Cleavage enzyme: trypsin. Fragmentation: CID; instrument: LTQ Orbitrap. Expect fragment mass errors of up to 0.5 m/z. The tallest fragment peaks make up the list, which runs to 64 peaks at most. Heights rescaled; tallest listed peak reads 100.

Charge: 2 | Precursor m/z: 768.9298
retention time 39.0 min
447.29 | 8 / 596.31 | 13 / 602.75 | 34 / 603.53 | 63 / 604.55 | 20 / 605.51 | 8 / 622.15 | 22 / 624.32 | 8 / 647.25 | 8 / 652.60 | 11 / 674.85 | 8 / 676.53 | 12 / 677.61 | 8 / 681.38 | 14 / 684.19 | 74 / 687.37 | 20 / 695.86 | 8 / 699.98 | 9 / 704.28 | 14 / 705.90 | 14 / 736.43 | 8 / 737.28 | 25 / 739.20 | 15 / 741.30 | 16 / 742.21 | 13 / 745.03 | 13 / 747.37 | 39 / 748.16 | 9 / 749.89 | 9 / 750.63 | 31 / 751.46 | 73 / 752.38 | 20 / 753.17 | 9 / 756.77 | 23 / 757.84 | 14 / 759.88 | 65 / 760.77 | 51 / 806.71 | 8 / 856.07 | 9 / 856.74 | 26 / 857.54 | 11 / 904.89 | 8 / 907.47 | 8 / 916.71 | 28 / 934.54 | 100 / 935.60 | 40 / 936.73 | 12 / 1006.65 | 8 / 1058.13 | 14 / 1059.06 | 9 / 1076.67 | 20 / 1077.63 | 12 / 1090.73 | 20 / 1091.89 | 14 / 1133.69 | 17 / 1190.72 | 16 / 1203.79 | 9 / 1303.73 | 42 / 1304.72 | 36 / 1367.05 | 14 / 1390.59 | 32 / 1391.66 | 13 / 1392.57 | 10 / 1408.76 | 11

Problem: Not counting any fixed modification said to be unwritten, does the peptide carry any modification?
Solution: No, none.

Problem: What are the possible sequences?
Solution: AVYLRPGVGYGGLSK (secure)

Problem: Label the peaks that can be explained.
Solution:
- 934.54: y10
- 684.19: y13²⁺
- 759.88: p-H2O²⁺
- 603.53: b5
- 1303.73: b13
- 935.60: y10 iso1
- 1304.72: b13 iso1
- 602.75: y12²⁺
- 1390.59: b14
- 856.74: b8
- 1076.67: b10
- 604.55: b5 iso1
- 1090.73: y11
- 1133.69: b11
- 1190.72: b12
- 1367.05: y13
- 681.38: y7
- 1091.89: y11 iso1
- 1391.66: b14 iso1
- 1077.63: b10 iso1
- 1203.79: y12
- 624.32: y6
- 695.86: b14²⁺
- 447.29: b4

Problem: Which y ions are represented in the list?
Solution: y6, y7, y10, y11, y12 and y13.

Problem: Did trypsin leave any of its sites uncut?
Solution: Count: 0.

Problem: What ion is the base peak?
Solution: The ion y10 accounts for m/z 934.54: the last 10 residues (PGVGYGGLSK), charge 1+.